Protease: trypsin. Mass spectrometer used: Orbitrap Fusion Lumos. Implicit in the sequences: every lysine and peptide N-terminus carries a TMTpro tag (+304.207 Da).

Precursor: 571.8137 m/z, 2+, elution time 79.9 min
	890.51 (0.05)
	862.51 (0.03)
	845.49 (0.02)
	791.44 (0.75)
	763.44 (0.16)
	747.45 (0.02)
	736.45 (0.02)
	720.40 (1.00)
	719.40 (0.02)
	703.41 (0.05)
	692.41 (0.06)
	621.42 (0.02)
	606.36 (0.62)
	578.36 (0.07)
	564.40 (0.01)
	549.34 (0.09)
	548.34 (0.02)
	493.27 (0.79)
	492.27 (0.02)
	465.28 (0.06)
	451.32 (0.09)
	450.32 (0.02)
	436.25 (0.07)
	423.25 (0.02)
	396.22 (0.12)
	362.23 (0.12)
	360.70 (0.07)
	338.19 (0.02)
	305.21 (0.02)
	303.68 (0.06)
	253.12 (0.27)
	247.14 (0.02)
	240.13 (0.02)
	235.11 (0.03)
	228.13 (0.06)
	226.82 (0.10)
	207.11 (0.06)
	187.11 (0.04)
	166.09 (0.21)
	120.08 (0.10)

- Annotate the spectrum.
  y1 +F (166.09), y2 +S (253.12), b1 +G (362.23), b2 +M (493.27), b3 +I (606.36), b4 +N (720.40), b5 +A (791.44), b6 +V (890.51), y2-18 (235.11), a2 (465.28), a3 (578.36), a4 (692.41), a5 (763.44), a6 (862.51), int VS (187.11), int IN (228.13), immonium F (120.08), intact tag (305.21)

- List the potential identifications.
  GMINAVSF [99%]

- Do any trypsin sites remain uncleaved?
  It has none.